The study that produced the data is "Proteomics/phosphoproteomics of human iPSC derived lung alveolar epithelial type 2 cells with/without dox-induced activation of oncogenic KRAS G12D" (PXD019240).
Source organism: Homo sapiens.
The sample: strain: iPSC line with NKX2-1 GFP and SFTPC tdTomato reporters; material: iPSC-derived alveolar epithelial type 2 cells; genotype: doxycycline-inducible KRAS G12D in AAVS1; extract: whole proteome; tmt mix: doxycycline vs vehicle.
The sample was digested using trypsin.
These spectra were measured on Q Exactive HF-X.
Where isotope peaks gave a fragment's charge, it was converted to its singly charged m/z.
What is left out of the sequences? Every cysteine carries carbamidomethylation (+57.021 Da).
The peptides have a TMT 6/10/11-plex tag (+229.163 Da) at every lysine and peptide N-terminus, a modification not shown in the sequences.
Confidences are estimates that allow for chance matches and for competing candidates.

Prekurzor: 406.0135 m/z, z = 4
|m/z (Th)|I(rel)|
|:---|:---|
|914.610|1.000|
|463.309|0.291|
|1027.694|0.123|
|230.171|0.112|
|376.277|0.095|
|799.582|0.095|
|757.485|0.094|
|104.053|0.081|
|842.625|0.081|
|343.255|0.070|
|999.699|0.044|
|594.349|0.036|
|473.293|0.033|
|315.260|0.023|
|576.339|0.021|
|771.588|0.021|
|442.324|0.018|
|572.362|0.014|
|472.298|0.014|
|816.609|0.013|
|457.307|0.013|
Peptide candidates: {"IVKDLMSK": "99%"}
Modified residues: only the fixed ones
Molecular formula: C65[13C]12H136N13[15N]3O18S
Mass error: -0.2 ppm
Intensity explained: 91%
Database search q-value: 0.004
Taxon: Homo sapiens
Precursor neutral mass: 1620.025 Da
Residues the ladder does not order: none
Assignments: 104.053 (imm(M)) | 230.171 (intact tag) | 315.260 (a1) | 343.255 (b1) | 376.277 (y1) | 442.324 (b2) | 463.309 (y2) | 473.293 (internal KD) | 572.362 (internal VKD) | 576.339 (y3-18) | 594.349 (y3) | 771.588 (a3) | 799.582 (b3) | 914.610 (b4) | 999.699 (a5) | 1027.694 (b5)